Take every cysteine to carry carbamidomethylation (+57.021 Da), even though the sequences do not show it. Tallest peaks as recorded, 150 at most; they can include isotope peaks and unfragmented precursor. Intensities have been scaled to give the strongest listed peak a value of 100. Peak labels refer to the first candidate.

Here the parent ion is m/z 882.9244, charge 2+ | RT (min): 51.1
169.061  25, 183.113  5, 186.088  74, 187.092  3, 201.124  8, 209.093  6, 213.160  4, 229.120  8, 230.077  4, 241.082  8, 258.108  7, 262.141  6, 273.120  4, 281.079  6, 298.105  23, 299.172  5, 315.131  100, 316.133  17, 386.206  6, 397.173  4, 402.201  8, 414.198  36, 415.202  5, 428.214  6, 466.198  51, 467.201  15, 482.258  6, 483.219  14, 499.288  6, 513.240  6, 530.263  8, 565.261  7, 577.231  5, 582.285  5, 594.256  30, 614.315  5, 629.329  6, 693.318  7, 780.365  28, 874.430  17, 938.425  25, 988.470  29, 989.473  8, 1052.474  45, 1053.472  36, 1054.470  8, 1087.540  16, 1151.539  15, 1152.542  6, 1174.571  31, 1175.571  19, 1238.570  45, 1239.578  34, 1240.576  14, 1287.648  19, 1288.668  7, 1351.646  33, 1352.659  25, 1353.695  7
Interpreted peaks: 315.131: b3, 186.088: b2, 466.198: y4, 1238.570: y12, 1052.474: y10, 414.198: b4, 1053.472: y10 iso1, 1239.578: y12 iso1, 1351.646: y13, 1174.571: y12-CH4SO, 594.256: y5, 988.470: y10-CH4SO, 780.365: y7, 169.061: b2-NH3, 938.425: y9, 1352.659: y13 iso1, 298.105: b3-NH3, 1175.571: y12-CH4SO iso1, 1287.648: y13-CH4SO, 874.430: y9-CH4SO, 316.133: b3 iso1, 1087.540: y11-CH4SO, 467.201: y4 iso1, 1151.539: y11, 1240.576: y12 iso2, 989.473: y10-CH4SO iso1, 229.120: int(EV), 1054.470: y10 iso2, 402.201: y4-CH4SO, 201.124: int(LS), 258.108: int(QE), 262.141: y2, 629.329: y6-CH4SO, 386.206: a4, 1152.542: y11 iso1, 183.113: int(LS-H2O), 577.231: y5-NH3, 614.315: b6, 415.202: b4 iso1, 397.173: b4-NH3, 273.120: int(NGT), 213.160: int(VL), 187.092: b2 iso1
ID: GQEVLSVNGTSVQGM(ox)DK, probability 0.99
Molecular formula: C71H121N21O29S
Error: -1.0 ppm
Explained intensity: 89%
Backbone bonds with an ion: 11 of 16
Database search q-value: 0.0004
Neutral mass: 1763.834 Da
Order not fixed by the main ion series: G1-Q2, G9-T10, S11-V12, G14-M15, D16-K17

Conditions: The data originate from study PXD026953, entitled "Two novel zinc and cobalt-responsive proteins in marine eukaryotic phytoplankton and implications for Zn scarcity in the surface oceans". Sample conditions: organism: Thalassiosira pseudonana; strain: CCMP1335; material: whole cells; treatment: cobalt added (no zinc); time: log phase; medium: EDTA-buffered trace metal seawater medium. Proteins were proteolysed with trypsin. MS instrument: Q Exactive.